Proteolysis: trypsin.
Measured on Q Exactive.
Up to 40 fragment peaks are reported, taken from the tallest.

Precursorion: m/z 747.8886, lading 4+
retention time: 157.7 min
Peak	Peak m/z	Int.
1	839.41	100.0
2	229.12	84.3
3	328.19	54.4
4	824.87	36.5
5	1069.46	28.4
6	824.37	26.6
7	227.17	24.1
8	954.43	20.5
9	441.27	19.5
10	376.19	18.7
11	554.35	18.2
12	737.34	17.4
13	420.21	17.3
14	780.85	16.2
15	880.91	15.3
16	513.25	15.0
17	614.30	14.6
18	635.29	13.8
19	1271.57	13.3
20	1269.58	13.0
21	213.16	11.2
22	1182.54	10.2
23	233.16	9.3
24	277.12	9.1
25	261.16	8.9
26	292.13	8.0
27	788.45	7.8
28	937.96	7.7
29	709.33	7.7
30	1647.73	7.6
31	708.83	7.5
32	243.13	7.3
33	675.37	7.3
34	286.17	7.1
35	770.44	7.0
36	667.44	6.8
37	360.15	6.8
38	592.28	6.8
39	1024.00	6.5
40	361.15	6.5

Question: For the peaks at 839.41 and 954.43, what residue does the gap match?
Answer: Delta = 115.02; match: aspartate (D) (residue mass 115.03).

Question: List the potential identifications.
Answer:
  DLVILLFETALLSSGFSLDDPQTHSNR - confident, 99%

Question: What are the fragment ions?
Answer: [(839.41, "y7"), (229.12, "b2"), (328.19, "b3"), (824.87, "y15++ 13C"), (1069.46, "y9"), (824.37, "y15++"), (227.17, "int IL"), (954.43, "y8"), (441.27, "b4"), (376.19, "y3"), (554.35, "b5"), (737.34, "y13++"), (420.21, "y7++"), (780.85, "y14++"), (880.91, "y16++"), (513.25, "y4"), (614.30, "y5"), (635.29, "y11++"), (1269.58, "y11"), (213.16, "int LV"), (1182.54, "y10"), (233.16, "int LF-CO"), (277.12, "int FE"), (261.16, "int LF"), (292.13, "int SGF"), (709.33, "y12++ 13C"), (1647.73, "y15"), (708.83, "y12++"), (286.17, "int TAL"), (667.44, "b6")]

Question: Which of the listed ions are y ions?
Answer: y3, y4, y5, y7, y8, y9, y10, y11, y12, y13, y14, y15 and y16.

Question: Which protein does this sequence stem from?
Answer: Heat shock protein 90, alpha (cytosolic), class B member 1 (HSP90AB1, A0A671UEE4), residues 710 to 736 (other genes whose proteins hold it: 2).

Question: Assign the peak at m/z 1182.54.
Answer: That peak, m/z 1182.54, is y10: the last 10 residues (LDDPQTHSNR), charge 1+.

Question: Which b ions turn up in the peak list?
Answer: b2, b3, b4, b5 and b6.